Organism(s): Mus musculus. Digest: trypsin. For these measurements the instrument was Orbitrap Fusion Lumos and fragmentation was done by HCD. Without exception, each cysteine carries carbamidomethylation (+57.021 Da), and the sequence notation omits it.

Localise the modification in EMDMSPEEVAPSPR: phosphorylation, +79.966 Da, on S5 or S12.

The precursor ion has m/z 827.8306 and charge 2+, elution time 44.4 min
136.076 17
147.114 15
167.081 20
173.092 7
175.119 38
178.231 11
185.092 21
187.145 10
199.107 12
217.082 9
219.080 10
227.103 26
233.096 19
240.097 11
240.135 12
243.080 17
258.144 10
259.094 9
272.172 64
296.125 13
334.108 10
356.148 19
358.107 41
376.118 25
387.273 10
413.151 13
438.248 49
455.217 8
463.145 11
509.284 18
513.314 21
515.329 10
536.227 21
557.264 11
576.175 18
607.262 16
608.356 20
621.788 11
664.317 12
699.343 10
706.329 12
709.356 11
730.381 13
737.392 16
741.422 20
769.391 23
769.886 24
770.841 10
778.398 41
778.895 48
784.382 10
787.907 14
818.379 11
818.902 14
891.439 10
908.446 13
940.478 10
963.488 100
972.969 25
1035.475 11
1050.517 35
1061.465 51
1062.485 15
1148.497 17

The modification resides on S12; written in full, EMDMSPEEVAPS[+79.9663]PR. Judged by y4 at 536.227, y5 at 607.262 and y9 at 1061.465, the fit is to S12 and not to S5.

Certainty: 0.99
Matched peaks:
- y1, 175.12
- y2, 272.17
- y4, 536.23
- y5, 607.26
- y6, 706.33
- y9, 1061.47
- y10, 1148.50
- b3, 376.12
- y4-H3PO4, 438.25
- y5-H3PO4, 509.28
- y6-H3PO4, 608.36
- y7-H3PO4, 737.39
- y9-H3PO4, 963.49
- y10-H3PO4, 1050.52
- b2-H2O, 243.08
- b3-H2O, 358.11
- b5-H2O, 576.18
- a2, 233.10
- internal-SP-H2O, 167.08
- internal-SP, 185.09
- internal-PE-CO, 199.11
- internal-MS, 219.08
- internal-PE, 227.10
- internal-EE, 259.09
- internal-DMS, 334.11
- internal-PEE, 356.15
- internal-PEEV, 455.22